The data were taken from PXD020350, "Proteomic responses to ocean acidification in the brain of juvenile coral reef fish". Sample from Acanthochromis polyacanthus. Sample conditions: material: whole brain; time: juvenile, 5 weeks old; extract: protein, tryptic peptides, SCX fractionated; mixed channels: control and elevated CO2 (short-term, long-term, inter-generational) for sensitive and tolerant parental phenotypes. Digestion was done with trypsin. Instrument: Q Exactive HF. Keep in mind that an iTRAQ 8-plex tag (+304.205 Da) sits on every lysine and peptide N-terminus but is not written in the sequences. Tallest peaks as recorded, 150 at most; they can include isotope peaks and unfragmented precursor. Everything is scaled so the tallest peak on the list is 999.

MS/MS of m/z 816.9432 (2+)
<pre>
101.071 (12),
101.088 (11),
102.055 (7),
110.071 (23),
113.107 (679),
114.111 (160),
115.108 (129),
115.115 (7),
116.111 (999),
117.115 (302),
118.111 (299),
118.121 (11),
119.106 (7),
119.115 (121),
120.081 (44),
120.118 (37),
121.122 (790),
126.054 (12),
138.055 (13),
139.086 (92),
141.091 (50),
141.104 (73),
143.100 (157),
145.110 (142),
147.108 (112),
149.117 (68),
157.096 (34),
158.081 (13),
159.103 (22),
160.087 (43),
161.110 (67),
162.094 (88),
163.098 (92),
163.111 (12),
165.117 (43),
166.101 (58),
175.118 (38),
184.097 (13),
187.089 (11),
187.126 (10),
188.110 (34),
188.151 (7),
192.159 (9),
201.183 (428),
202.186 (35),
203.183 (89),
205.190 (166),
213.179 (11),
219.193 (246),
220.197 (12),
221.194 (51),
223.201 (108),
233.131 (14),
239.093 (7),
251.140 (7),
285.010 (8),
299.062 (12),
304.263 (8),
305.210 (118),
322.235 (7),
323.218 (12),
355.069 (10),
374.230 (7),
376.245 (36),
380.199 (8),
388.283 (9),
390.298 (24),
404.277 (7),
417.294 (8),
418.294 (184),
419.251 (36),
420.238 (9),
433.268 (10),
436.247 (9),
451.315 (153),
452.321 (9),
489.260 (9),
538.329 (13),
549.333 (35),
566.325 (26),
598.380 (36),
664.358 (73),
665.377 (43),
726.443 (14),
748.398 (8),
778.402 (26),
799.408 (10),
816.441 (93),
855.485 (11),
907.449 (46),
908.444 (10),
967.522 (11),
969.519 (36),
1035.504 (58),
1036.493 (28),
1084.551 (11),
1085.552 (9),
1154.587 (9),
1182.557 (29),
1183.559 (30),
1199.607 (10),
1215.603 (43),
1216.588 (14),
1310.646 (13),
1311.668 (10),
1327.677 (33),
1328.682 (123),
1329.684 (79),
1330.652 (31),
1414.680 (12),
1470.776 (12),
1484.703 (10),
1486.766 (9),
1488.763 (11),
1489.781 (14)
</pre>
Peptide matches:
- LMDNEQFK, probability 0.99
Modifications: only the fixed ones
Chemical formula: C58[13C]14H117N17[15N]2O21S
Calculated monoisotopic mass: 1631.8803 Da
Mass error: -5.1 ppm
Annotation:
immonium Q 101.071
immonium E 102.055
reporter 113.107
reporter 114.111
reporter 115.108
reporter 115.115
reporter 116.111
reporter 117.115
reporter 118.111
reporter 118.121
reporter 119.106
reporter 119.115
reporter 120.118
reporter 121.122
whole tag 305.210
a1 390.298
b1 418.294
y1 451.315
y1 M+1 452.321
b2 549.333
y2 598.380
b3 664.358
y3 726.443
b4 778.402
y4 855.485
b5 907.449
b5 M+1 908.444
y5 969.519
b6 1035.504
y6 1084.551
y6 M+1 1085.552
b7 1182.557
b7 M+1 1183.559
y7 1215.603